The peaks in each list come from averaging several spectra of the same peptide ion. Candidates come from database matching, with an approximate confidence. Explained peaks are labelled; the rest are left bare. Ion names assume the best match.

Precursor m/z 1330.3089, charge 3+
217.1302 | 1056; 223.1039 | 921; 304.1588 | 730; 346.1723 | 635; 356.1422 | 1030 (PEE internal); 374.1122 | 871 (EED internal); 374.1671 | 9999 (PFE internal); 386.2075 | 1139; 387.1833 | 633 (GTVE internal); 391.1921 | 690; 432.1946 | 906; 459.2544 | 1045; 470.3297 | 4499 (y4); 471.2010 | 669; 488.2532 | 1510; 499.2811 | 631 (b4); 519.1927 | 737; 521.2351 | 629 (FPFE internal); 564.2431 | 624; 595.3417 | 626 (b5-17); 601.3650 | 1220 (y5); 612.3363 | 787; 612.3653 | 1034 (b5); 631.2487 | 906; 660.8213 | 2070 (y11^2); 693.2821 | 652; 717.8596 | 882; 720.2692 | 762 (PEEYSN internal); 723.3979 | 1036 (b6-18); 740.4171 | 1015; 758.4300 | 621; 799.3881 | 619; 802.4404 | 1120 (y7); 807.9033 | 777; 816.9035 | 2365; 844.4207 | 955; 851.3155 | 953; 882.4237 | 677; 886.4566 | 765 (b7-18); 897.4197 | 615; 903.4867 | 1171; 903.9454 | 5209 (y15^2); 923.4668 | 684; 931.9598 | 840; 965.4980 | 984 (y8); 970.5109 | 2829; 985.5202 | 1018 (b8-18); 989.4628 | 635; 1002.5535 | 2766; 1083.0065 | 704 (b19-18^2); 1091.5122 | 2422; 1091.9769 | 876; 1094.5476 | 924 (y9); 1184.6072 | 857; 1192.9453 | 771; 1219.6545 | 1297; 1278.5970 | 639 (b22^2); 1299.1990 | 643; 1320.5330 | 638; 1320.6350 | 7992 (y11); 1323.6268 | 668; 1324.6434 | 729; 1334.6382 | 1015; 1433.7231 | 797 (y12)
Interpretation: QKELLQ[+0.9840]YVGTVEEDMVDGFPFEIPEEYSNMPLLK
Certainty: 85%
PTMs: deamidation on Q6; Calculated mass: 3987.9050 Da; Residues whose order the peaks leave open: Q1-L4, Q6-F19, P20-E22, P24-E25, S28-N29, P31-K34

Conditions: Sampled organism(s): Zea mays. Acquired with CID fragmentation.